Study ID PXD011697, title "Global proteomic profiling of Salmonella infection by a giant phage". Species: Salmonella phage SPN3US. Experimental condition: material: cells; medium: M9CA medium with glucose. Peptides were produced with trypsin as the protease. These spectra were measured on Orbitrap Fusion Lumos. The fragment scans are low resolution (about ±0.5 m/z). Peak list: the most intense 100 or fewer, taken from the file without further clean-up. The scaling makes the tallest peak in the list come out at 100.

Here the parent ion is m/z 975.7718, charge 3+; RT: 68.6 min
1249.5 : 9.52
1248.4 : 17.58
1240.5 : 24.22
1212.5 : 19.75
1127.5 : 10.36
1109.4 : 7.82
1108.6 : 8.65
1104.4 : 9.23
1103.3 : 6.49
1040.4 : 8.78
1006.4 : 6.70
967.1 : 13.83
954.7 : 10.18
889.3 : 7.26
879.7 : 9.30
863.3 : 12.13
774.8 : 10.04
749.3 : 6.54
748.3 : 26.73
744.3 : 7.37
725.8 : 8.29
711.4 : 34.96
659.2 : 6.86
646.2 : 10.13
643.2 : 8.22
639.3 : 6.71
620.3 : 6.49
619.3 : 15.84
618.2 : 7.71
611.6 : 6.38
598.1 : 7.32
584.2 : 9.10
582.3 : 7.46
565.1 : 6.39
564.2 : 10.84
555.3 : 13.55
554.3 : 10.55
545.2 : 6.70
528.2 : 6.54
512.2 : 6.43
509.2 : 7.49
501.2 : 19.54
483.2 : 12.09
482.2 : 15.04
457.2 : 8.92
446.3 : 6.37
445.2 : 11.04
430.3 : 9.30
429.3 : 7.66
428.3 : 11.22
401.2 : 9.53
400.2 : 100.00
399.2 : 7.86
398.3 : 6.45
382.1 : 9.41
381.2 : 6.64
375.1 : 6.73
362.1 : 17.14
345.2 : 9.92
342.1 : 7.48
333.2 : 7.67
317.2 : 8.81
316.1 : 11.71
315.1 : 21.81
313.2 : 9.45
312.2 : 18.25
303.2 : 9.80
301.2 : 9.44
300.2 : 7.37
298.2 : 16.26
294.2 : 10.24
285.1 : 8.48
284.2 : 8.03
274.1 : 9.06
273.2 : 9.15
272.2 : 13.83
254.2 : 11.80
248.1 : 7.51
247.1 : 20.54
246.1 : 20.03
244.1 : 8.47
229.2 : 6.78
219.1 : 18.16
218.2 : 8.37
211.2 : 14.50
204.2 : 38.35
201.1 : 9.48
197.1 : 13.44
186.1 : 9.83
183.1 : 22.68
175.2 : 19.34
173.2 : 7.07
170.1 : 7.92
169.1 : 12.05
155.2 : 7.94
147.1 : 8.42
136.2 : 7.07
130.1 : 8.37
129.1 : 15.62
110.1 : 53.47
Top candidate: M(+15.99)VDFHGWM(+15.99)MPLHYGSQLDEHHAVR
Chance of being right: 55%
Close rivals: M(+15.99)VDFHGWMM(+15.99)PLHYGSQLDEHHAVR, probability 45%
The doubt is over which residue is modified.
Precursor neutral mass: 2924.294 Da
Peak identities under the best match:
175.2 → y1 +R
274.1 → y2 +V
345.2 → y3 +A
173.2 → y3++
482.2 → y4 +H
619.3 → y5 +H
748.3 → y6 +E
863.3 → y7 +D
1104.4 → y9 +QL
1248.4 → y11 +GS
774.8 → y13++ +HY
247.1 → b2 +M(+15.99)V
362.1 → b3 +D
509.2 → b4 +F
646.2 → b5 +H
889.3 → b7 +GW
445.2 → b7++
584.2 → b9++ +M(+15.99)M
219.1 → a2
618.2 → a5
110.1 → imm H
136.2 → imm Y
620.3 → y5 13C
749.3 → y6 13C
1249.5 → y11 13C